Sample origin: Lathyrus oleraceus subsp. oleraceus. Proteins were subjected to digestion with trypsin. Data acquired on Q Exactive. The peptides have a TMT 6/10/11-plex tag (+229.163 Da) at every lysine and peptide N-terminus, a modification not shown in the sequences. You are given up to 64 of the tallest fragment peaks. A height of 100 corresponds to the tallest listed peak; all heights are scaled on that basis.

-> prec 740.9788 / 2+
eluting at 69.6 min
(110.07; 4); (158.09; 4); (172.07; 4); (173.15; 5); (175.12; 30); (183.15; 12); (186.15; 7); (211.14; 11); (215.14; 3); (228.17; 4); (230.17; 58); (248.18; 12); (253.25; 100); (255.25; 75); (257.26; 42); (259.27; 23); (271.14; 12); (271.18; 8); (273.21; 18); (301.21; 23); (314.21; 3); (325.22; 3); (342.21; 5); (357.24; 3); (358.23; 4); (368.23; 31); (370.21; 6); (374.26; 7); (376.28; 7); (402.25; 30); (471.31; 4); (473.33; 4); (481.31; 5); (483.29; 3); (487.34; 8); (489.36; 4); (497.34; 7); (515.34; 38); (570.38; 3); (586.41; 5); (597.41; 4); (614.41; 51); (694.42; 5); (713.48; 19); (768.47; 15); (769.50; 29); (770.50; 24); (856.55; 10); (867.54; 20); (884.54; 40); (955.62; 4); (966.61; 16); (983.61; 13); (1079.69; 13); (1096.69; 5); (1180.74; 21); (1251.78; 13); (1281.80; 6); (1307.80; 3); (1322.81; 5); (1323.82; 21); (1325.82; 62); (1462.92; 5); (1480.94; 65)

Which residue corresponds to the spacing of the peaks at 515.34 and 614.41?
Observed difference: 99.07. Matching residue: valine (V). Residue mass: 99.07.

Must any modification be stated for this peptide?
No modifications to list.

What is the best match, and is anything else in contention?
- ATLVVGNVLPLR [99%]

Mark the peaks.
y1-NH3	158.09
internal GN	172.07
y1	175.12
internal LP-CO	183.15
internal LP	211.14
internal TL	215.14
tag ion	230.17
internal VGN	271.14
y2-NH3	271.18
a1	273.21
b1	301.21
internal TLV	314.21
y3-NH3	368.23
internal VVGN	370.21
a2	374.26
b2	402.25
y4-NH3	481.31
a3	487.34
b3	515.34
a4	586.41
y5	597.41
b4	614.41
y6-NH3	694.42
b5	713.48
y7	768.47
b6	770.50
a7	856.55
y8	867.54
b7	884.54
a8	955.62
y9	966.61
b8	983.61
y10	1079.69
b9	1096.69
y11	1180.74
p	1480.94

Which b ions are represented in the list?
b1, b2, b3, b4, b5, b6, b7, b8 and b9.

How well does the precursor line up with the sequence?
From the calculated m/z, 740.9743, an error of +6.1 ppm follows.